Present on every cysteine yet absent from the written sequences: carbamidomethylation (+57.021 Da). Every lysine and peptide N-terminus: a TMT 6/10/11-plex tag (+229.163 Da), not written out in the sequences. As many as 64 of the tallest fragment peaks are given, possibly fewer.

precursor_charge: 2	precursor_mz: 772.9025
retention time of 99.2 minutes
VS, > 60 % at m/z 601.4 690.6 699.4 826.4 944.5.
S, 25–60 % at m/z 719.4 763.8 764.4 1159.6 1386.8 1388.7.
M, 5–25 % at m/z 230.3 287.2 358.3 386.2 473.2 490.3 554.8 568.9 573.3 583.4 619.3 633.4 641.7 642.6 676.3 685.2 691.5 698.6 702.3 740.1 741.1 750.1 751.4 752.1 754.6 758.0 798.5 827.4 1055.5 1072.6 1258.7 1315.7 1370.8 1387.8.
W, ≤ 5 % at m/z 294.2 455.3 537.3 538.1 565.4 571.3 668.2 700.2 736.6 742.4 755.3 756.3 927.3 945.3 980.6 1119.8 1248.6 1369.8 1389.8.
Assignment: GVSQPQPGRENF
Est. probability: 0.99
Mods: only the fixed ones; Formula: C64[13C]4H106N19[15N]O21; Calculated mass: 1543.7946 Da; Precursor mass error: -2.7 ppm; Matched intensity: 61%; Cleavages seen: 9 of 11; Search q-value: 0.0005
Peaks accounted for:
m/z 944.5: y(8)
m/z 826.4: b(6)
m/z 690.6: b(11)²⁺
m/z 601.4: b(4)
m/z 719.4: y(6)
m/z 1159.6: y(10)
m/z 763.8: parent-H2O²⁺
m/z 473.2: b(3)
m/z 386.2: b(2)
m/z 633.4: b(10)²⁺
m/z 568.9: b(9)²⁺
m/z 583.4: b(4)-H2O
m/z 287.2: b(1)
m/z 798.5: a(6)
m/z 573.3: a(4)
m/z 358.3: a(2)
m/z 702.3: y(6)-NH3
m/z 1072.6: y(9)
m/z 1055.5: y(9)-NH3
m/z 1258.7: y(11)
m/z 827.4: b(6) iso1
m/z 945.3: y(8) iso1
m/z 565.4: y(4)
m/z 455.3: b(3)-H2O
m/z 980.6: b(8)
m/z 571.3: y(10)-H2O²⁺
m/z 1119.8: b(9)-NH3
m/z 1248.6: b(10)-NH3

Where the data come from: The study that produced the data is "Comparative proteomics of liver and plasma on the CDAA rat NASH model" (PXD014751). Species sampled: Rattus norvegicus. Sample details: strain: Han Wistar (RjHan:WI); time: 12 weeks on diet; diet: CDAA and CSAA animals mixed in one TMT plex. The sample was digested using trypsin. Instrument: Orbitrap Fusion Lumos, CID. Fragment m/z values are accurate only to about 0.5.